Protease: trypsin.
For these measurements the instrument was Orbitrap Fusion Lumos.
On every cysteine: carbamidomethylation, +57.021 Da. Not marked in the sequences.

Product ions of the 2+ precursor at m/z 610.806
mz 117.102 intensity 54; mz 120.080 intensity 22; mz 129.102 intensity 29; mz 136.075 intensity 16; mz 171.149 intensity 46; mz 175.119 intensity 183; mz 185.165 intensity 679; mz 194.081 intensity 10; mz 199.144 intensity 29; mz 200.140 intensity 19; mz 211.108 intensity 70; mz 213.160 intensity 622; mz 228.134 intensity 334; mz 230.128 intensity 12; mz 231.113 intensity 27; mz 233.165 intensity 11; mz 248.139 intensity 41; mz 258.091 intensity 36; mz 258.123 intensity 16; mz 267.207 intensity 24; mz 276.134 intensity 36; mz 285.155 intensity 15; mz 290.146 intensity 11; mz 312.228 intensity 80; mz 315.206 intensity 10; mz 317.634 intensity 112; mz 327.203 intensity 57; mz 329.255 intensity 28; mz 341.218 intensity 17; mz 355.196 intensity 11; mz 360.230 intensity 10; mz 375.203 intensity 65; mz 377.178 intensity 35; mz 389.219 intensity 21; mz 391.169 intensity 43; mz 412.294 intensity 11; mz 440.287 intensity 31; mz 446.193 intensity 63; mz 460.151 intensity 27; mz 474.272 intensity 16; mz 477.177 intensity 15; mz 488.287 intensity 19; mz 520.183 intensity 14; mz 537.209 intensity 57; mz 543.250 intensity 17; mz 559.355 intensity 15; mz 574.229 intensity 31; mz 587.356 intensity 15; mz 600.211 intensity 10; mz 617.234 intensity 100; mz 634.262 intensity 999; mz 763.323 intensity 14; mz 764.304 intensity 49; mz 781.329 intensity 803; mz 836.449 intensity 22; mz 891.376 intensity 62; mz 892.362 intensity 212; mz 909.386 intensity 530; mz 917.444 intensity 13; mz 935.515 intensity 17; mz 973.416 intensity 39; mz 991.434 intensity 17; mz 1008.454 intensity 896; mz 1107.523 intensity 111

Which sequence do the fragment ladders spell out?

The neutral mass of the precursor (m/z 610.806, 2+) is 1219.597 Da.

y-ion ladder, read starting at the C-terminus, from H2O plus a proton (19.018):
y1 175.119: +156.101 = R
y2 290.146: +115.027 = D
y3 377.178: +87.032 = S
y4 537.209: +160.031 = C(+57.02)
y5 634.262: +97.053 = P
y6 781.329: +147.067 = F
y7 909.386: +128.057 = Q
y8 1008.454: +99.068 = V
y9 1107.523: +99.069 = V
Beyond the last y ion, up to the whole peptide (MH+): 113.08 = L/I

Reading from the N-terminal end, the b series starts at a proton (1.007):
b2 213.160: +212.153 = possibly L/I + V
b3 312.228: +99.068 = V
b4 440.287: +128.059 = Q
b5 587.356: +147.069 = F

So the match is IVVQFPCSDR, and its mass works out to 1219.602 Da. Note that the steps do not separate L from I.

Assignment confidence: 99%
Peak identities: 175.119: y1; 290.146: y2; 377.178: y3; 537.209: y4; 634.262: y5; 317.634: y5 2+; 781.329: y6; 391.169: y6 2+; 909.386: y7; 1008.454: y8; 1107.523: y9; 213.160: b2; 312.228: b3; 440.287: b4; 587.356: b5; 520.183: y4-NH3; 617.234: y5-NH3; 763.323: y6-H2O; 764.304: y6-NH3; 891.376: y7-H2O; 892.362: y7-NH3; 446.193: y7-H2O 2+; 991.434: y8-NH3; 185.165: a2; 412.294: a4; 171.149: internal-VV-CO; 199.144: internal-VV; 200.140: internal-VQ-CO; 228.134: internal-VQ; 248.139: internal-QF-CO; 258.091: internal-PC; 276.134: internal-QF; 327.203: internal-VVQ; 375.203: internal-VQF; 460.151: internal-PCSD; 474.272: internal-VVQF; 120.080: imm(F)